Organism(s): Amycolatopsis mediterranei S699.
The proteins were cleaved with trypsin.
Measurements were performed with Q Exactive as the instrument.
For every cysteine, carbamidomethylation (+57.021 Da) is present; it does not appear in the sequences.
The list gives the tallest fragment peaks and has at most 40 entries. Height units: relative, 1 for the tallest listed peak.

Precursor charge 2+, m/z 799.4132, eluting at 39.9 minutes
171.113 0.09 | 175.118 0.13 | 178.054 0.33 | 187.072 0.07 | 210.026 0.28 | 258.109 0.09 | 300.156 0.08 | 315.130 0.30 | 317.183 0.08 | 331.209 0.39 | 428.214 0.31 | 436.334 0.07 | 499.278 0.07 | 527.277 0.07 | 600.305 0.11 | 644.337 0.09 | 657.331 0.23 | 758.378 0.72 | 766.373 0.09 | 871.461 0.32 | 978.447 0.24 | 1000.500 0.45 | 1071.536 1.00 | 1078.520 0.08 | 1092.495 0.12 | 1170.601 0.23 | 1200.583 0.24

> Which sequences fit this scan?
LGEQVAEITGGPDGVR
Confidence: 0.99

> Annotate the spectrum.
y11 at 1071.536 | y8 at 758.378 | y10 at 1000.500 | y3 at 331.209 | y9 at 871.461 | b4 at 428.214 | internal-GEQ at 315.130 | y7 at 657.331 | y12 at 1170.601 | y1 at 175.118 | y6 at 600.305 | b2 at 171.113 | internal-EQ at 258.109 | b3 at 300.156 | internal-GE at 187.072 | b5 at 527.277
Another precursor seems to contribute: HVQVGSIGADNPENPDVSEEFR, charge 3, m/z 799.38; its peaks: y6 at 766.373 | y8 at 978.447 | b11 at 1078.520 | y9 at 1092.495